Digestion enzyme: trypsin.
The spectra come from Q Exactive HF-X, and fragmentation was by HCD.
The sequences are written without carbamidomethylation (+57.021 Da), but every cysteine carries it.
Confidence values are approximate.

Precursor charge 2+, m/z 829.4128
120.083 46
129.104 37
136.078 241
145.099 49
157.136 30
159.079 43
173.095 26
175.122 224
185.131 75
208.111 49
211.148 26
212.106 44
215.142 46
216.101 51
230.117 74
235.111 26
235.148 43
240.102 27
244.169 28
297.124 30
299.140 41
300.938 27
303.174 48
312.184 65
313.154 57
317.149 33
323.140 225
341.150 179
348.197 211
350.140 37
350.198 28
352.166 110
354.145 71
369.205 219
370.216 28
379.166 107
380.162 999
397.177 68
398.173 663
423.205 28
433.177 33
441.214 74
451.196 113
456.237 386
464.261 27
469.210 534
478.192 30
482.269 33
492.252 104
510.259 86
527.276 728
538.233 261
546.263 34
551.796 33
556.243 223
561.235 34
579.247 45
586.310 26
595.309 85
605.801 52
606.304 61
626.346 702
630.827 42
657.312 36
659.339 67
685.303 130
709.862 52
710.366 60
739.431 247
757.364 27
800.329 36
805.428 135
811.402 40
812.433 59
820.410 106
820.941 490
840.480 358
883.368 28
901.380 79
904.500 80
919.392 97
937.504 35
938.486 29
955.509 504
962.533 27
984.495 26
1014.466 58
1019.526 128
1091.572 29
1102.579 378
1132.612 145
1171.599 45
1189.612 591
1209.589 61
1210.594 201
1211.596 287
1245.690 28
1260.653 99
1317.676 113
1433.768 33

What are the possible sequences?
#1 [Gln->pyro-Glu]-QGATGASFDTIVASGHR	99%

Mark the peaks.
175.122 y1+
312.184 y2+
369.205 y3+
456.237 y4+
527.276 y5+
626.346 y6+
739.431 y7+
840.480 y8+
955.509 y9+
1102.579 y10+
551.796 y10++
1189.612 y11+
595.309 y11++
1260.653 y12+
630.827 y12++
1317.676 y13+
659.339 y13++
709.862 y14++
240.102 b3+
341.150 b4+
398.173 b5+
469.210 b6+
556.243 b7+
919.392 b10+
937.504 y9-H2O+
938.486 y9-NH3+
1171.599 y11-H2O+
586.310 y11-H2O++
323.140 b4-H2O+
380.162 b5-H2O+
451.196 b6-H2O+
538.233 b7-H2O+
685.303 b8-H2O+
800.329 b9-H2O+
901.380 b10-H2O+
1014.466 b11-H2O+
212.106 a3+
441.214 a6+
820.410 precursor-H2O++
145.099 internal AT-CO
159.079 internal TG
173.095 internal AT
215.142 internal TI
216.101 internal GAS
230.117 internal GAT
235.111 internal SF
317.149 internal TGAS
350.140 internal SFD
120.083 imm. F
710.366 y14++ iso1
Probable second peptide in the scan: QPSTILDVGNSGTTIR (2+, m/z 829.95): b3+ 313.154, y8+ 805.428, y9+ 904.500, y10+ 1019.526, y11+ 1132.612, y12+ 1245.690